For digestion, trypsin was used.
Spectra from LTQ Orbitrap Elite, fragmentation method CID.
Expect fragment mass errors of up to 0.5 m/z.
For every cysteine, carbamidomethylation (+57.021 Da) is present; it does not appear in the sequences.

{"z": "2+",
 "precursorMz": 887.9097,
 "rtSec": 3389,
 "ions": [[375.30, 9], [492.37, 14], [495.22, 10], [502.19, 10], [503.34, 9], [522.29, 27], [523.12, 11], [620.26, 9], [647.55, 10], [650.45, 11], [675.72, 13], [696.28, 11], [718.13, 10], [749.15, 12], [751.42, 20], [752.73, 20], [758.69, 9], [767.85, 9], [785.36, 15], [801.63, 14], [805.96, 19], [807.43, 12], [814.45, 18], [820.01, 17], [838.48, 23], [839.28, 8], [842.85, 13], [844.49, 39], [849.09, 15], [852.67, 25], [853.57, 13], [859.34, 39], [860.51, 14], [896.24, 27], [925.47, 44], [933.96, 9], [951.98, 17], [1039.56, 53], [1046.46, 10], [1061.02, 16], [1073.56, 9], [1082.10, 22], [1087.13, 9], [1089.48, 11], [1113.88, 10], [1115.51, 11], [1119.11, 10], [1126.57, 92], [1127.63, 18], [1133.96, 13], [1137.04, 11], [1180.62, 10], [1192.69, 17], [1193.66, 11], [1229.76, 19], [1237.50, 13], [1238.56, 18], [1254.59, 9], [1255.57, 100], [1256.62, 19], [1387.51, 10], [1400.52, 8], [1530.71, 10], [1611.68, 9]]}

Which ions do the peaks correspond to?
y3 +EVK = 375.30, y4 +F = 522.29, y5 +Q = 650.45, y6 +T = 751.42, y7 +S = 838.48, y8 +S = 925.47, y9 +N = 1039.56, y10 +S = 1126.57, y11 +E = 1255.57, y15(2+) = 814.45, b13 = 1400.52, y11-NH3 = 1238.56, b5-H2O = 502.19, b15-NH3 = 1611.68, y4 13C = 523.12, y7 13C = 839.28, y10 13C = 1127.63, y11 13C = 1256.62

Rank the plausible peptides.
FSDGLESNSSTQFEVK - secure

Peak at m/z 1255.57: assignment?
m/z 1255.57 is assigned as y11, that is, the last 11 residues (ESNSSTQFEVK), charge 1+.

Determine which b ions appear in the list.
b13.